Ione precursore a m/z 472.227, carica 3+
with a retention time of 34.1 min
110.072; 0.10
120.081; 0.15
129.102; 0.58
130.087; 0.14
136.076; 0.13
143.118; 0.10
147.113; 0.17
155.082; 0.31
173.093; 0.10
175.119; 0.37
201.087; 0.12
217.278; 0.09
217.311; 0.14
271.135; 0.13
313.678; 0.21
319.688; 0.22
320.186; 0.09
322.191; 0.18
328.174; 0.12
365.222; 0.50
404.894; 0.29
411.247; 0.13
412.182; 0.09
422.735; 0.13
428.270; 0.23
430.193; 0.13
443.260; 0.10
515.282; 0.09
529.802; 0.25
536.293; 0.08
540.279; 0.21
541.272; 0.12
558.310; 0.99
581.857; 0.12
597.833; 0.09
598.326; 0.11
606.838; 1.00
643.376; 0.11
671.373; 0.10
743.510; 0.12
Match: GNETM(+15.99)LDFRTSK
Match confidence: tentative
Annotated peaks:
ion	m/z
F immonium	120.081
y1-H2O	129.102
y1-NH3	130.087
y1	147.113
y5++	319.688

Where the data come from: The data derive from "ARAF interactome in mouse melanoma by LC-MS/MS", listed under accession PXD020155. The sample material stems from Mus musculus. enzyme=trypsin. These are HCD spectra acquired on Q Exactive HF-X.